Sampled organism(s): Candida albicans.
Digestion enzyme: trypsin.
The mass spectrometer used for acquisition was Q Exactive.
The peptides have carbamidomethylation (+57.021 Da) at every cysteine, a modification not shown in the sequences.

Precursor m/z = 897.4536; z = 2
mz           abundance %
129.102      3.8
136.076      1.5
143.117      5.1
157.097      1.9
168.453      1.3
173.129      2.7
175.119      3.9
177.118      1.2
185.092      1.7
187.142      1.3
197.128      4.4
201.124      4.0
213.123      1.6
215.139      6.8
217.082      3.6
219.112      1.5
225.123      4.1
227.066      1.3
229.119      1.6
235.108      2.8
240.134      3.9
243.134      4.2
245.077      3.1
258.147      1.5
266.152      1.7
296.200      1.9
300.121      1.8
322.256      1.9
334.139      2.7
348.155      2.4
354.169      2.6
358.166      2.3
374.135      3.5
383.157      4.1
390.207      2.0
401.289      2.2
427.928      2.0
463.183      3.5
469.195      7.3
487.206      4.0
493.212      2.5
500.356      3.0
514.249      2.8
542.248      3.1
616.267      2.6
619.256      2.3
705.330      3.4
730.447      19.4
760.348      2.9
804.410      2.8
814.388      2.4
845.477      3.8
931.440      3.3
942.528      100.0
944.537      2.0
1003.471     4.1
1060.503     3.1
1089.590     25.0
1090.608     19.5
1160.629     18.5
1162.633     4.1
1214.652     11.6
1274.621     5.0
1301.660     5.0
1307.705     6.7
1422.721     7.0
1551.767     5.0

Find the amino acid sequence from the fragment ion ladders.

Precursor m/z = 897.4536, charge = 2+, neutral mass = 1792.893 Da.

The y ladder begins at 19.018 (water plus a proton) and is read from the C-terminus:
y1 175.119: +156.101 = R
y3 401.289: +226.170 = a gap consistent with L/I + L/I
y4 500.356: +99.067 = V
y6 730.447: +230.091 = a gap that fits E + T, or M + V (order open)
y7 845.477: +115.030 = D
y8 942.528: +97.051 = P
y9 1089.590: +147.062 = F
y10 1160.629: +71.039 = A
y11 1307.705: +147.076 = F
y12 1422.721: +115.016 = D
y13 1551.767: +129.046 = E
What remains between the final y ion and the whole peptide (MH+)? 242.13 = a gap that fits E + L/I, or K + N (order open)

b series, reading in from the N-terminus, initial value a proton (1.007):
b2 243.134: +242.127 = a gap that fits E + L/I, or K + N (order open)
b4 487.206: +244.072 = a gap that fits D + E, or M(+15.99) + P (order open)

Together the steps give (242.127 Da)EDFAFPD(230.091 Da)V(226.170 Da)R, with each open stretch written as its mass.

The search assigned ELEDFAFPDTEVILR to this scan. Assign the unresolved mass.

242.127: EL, 242.127 by calculation
230.091: TE, 230.090 by calculation
226.170: IL, 226.168 by calculation
Its calculated mass is 1792.888 Da, and the precursor gives 1792.893.

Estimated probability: 0.99
Peak identities: y8 at 942.528, y9 at 1089.590, y6 at 730.447, y10 at 1160.629, b4-H2O at 469.195, y12 at 1422.721, a2 at 215.139, y11 at 1307.705, y13 at 1551.767, b2 at 243.134, b2-H2O at 225.123, b4 at 487.206, internal-EV-CO at 201.124, y1 at 175.119, y7 at 845.477, internal-DT at 217.082, internal-EDFA at 463.183, internal-ED at 245.077, internal-PDTEV at 542.248, y4 at 500.356, internal-DFA at 334.139, b3-H2O at 354.169, b5-H2O at 616.267, y3 at 401.289, internal-EV at 229.119, internal-FA at 219.112, internal-ED-H2O at 227.066